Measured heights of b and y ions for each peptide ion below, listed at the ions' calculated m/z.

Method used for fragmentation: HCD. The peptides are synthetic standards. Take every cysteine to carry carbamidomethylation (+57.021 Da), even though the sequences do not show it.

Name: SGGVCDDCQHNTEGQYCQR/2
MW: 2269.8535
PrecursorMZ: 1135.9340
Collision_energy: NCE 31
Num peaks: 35
175.119 21 y1
202.082 12 b3
301.151 11 b4
303.178 14 y2
461.181 6 b5
463.208 31 y3
576.208 9 b6
626.271 37 y4
646.775 9 y10++
691.235 15 b7
754.330 10 y5
790.820 16 y12++
811.352 100 y6
848.334 25 y13++
851.266 6 b8
905.847 12 y14++
940.394 45 y7
985.862 22 y15++
1035.397 8 y16++
1041.442 53 y8
1063.907 18 y17++
1092.418 5 y18++
1116.383 30 b10
1155.485 87 y9
1230.426 24 b11
1292.544 60 y10
1331.474 7 b12
1420.602 12 y11
1460.516 12 b13
1580.633 21 y12
1645.597 6 b15
1695.660 5 y13
1808.660 6 b16
1810.687 8 y14
1970.717 6 y15

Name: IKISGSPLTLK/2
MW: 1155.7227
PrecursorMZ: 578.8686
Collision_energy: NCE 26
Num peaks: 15
147.113 2 y1
242.186 36 b2
260.197 1 y2
355.270 14 b3
361.245 2 y3
442.302 2 b4
522.327 39 y10++
571.381 5 y5
586.356 2 b6
658.413 2 y6
715.435 10 y7
802.467 48 y8
897.540 5 b9
915.551 100 y9
1010.624 3 b10

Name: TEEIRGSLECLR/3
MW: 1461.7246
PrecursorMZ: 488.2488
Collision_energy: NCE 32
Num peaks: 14
175.119 5 y1
231.098 10 b2
288.203 2 y2
448.234 8 y3
495.761 5 y8++
552.303 36 y9++
577.276 9 y4
616.824 100 y10++
681.346 52 y11++
686.347 1 b6
690.360 3 y5
773.379 1 b7
777.392 1 y6
834.414 6 y7

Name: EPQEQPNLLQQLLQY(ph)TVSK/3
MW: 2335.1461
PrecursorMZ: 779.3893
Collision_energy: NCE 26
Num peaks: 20
147.113 5 y1
234.145 16 y2
403.178 4 y6++
434.261 5 y4
459.720 20 y7++
516.262 6 y8++
580.292 11 y9++
612.262 17 b5
644.321 7 y10++
677.291 21 y5
805.349 44 y6
823.358 15 b7
862.953 19 y14++
918.433 100 y7
936.442 29 b8
1031.517 33 y8
1049.526 27 b9
1159.576 6 y9
1177.585 14 b10
1305.643 7 b11

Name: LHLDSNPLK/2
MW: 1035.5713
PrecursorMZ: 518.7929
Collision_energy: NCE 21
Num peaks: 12
147.113 6 y1
251.150 74 b2
357.250 4 y3
364.234 17 b3
389.198 6 b7++
462.251 63 y8++
479.261 6 b4
558.325 10 y5
673.352 21 y6
680.336 12 b6
786.436 100 y7
890.473 10 b8

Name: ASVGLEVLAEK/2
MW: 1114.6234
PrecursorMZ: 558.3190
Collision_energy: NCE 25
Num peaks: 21
147.113 4 y1
159.076 14 b2
258.145 5 b3
276.155 4 y2
315.166 9 b4
347.193 11 y3
401.239 3 y7++
428.250 5 b5
460.277 9 y4
479.284 52 y9++
522.800 6 y10++
557.293 2 b6
559.345 13 y5
656.361 2 b7
688.388 35 y6
769.445 2 b8
801.472 19 y7
840.483 2 b9
858.493 100 y8
957.562 20 y9
1044.594 3 y10

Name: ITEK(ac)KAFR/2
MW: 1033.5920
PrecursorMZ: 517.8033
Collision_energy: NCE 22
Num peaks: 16
175.119 10 y1
215.139 22 b2
261.163 5 y4++
322.187 10 y2
346.216 14 y5++
393.224 20 y3
410.737 45 y6++
461.261 100 y7++
514.287 20 b4
521.319 29 y4
642.382 7 b5
691.425 27 y5
713.419 10 b6
820.468 52 y6
860.488 6 b7
921.515 10 y7

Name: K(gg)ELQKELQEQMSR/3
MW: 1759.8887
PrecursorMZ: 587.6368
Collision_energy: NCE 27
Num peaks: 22
175.119 10 y1
262.151 18 y2
372.188 25 b2
393.191 27 y3
435.738 28 b6++
446.221 9 y7++
485.272 25 b3
492.280 16 b7++
521.250 50 y4
556.309 26 b8++
574.790 38 y9++
613.330 17 b4
620.830 13 b9++
638.819 20 y10++
650.293 100 y5
695.361 100 y11++
759.883 40 y12++
778.351 72 y6
870.468 18 b6
891.435 32 y7
983.552 11 b7
1020.478 22 y8

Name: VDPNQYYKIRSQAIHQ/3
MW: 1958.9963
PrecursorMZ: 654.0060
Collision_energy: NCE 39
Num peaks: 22
147.076 56 y1
215.103 19 b2
284.135 100 y2
397.219 5 y3
420.228 1 y7++
468.257 5 y4
476.770 4 y8++
540.817 6 y9++
561.285 2 b9++
596.315 2 y5
622.349 7 y10++
683.347 4 y6
703.881 8 y11++
767.910 4 y12++
824.931 6 y13++
839.448 7 y7
873.458 3 y14++
952.532 8 y8
1080.627 8 y9
1121.563 3 b9
1243.691 10 y10
1406.754 7 y11